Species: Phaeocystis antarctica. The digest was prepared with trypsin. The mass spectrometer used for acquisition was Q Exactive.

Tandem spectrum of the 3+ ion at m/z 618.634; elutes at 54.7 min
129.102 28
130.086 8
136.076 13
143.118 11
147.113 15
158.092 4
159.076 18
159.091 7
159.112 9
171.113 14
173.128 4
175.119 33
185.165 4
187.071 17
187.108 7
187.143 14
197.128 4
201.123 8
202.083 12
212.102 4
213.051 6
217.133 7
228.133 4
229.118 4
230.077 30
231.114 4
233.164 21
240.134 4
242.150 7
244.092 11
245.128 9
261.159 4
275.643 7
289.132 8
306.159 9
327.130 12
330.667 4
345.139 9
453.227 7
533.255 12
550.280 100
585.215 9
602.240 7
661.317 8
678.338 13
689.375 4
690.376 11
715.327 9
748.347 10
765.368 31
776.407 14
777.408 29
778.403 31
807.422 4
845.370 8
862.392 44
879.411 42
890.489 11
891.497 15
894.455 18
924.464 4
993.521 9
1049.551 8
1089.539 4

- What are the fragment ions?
  m/z 175.119: y1
m/z 306.159: y2
m/z 453.227: y3
m/z 550.280: y4
m/z 275.643: y4^2+
m/z 678.338: y5
m/z 765.368: y6
m/z 879.411: y7
m/z 261.159: b2
m/z 748.347: b6
m/z 862.392: b7
m/z 158.092: y1-NH3
m/z 289.132: y2-NH3
m/z 533.255: y4-NH3
m/z 661.317: y5-NH3
m/z 845.370: b7-NH3
m/z 233.164: a2
m/z 202.083: internal NS
m/z 217.133: internal PF-CO
m/z 228.133: internal NI
m/z 244.092: internal EN
m/z 245.128: internal PF

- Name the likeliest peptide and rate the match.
  FLKDDENINSQPFMR (confidence 99%)

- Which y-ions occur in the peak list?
  y1, y2, y3, y4, y5, y6 and y7.

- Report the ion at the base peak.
  The peak at m/z 550.280 is the ion y4, which here means the last 4 residues (PFMR), charge 1+.

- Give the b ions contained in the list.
  b2, b6 and b7.